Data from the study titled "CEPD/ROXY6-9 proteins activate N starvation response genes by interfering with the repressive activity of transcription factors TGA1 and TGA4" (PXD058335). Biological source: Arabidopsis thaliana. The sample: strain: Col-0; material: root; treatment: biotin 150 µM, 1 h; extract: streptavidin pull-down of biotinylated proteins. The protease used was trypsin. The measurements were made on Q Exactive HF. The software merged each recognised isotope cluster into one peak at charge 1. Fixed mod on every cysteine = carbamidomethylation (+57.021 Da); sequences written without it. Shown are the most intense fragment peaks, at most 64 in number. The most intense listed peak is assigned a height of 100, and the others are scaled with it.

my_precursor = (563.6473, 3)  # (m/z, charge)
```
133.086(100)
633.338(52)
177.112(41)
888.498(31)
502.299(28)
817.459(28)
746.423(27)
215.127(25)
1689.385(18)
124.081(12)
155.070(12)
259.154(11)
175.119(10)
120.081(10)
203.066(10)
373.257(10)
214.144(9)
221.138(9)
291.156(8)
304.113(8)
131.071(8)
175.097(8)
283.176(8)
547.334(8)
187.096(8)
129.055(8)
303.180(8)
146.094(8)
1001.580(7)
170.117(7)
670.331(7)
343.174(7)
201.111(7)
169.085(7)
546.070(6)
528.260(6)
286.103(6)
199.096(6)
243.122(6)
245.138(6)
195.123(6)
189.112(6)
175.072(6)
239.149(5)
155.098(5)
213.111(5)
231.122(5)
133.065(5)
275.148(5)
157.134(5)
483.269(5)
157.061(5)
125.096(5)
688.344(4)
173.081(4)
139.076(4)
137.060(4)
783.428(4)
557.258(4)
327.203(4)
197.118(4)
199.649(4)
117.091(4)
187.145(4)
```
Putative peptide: SDTIASLLAALMEVVR
Chance of being right: 99%
Formula: C73H129N19O24S
Mass error: +1.3 ppm
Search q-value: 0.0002
Neutral mass: 1687.920 Da
Annotation:
m/z 175.07: a2
m/z 175.12: y1
m/z 203.07: b2
m/z 286.10: b3-H2O
m/z 304.11: b3
m/z 373.26: y3
m/z 502.30: y4
m/z 557.26: b6-H2O
m/z 633.34: y5
m/z 688.34: b7
m/z 746.42: y6
m/z 783.43: b8-H2O
m/z 817.46: y7
m/z 888.50: y8
m/z 1001.58: y9